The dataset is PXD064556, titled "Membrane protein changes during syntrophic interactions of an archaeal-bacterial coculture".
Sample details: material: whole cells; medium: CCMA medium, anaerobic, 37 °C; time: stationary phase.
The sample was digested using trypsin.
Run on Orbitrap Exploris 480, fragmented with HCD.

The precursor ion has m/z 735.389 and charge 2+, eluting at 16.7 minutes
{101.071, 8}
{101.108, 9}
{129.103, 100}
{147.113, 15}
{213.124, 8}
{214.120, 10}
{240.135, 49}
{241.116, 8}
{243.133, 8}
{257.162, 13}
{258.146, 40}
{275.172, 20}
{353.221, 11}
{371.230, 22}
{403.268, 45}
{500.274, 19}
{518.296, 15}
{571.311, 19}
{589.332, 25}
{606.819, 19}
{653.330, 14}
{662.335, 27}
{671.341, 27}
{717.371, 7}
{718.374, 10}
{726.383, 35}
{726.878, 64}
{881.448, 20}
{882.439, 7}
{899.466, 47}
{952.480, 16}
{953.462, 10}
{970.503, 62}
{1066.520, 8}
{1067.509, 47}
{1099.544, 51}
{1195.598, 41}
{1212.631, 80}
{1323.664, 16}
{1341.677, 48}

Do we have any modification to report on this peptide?
Nope.

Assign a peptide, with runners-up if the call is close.
KELEAYFADKQK
Estimated probability: 0.99

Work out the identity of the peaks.
y1-H2O 129.103 | y10 1212.631 | parent-NH3(2+) 726.878 | y8 970.503 | y9 1099.544 | b2-H2O 240.135 | y11 1341.677 | y7 899.466 | b9 1067.509 | y3 403.268 | b10 1195.598 | b2 258.146 | parent-H2O(2+) 726.383 | b11(2+) 662.335 | y11(2+) 671.341 | y5 589.332 | b3 371.230 | y2 275.172 | b7 881.448 | b5 571.311 | b4 500.274 | y10(2+) 606.819 | b11 1323.664 | b8 952.480 | y1 147.113 | y4 518.296 | b11-H2O(2+) 653.330 | y2-H2O 257.162 | b3-H2O 353.221 | a1 101.108 | b2-NH3 241.116 | internal-EL 243.133 | imm Q 101.071 | y7-NH3 882.439

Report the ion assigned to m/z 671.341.
That's y11(2+) at m/z 671.341, in other words the last 11 residues (ELEAYFADKQK), charge 2+.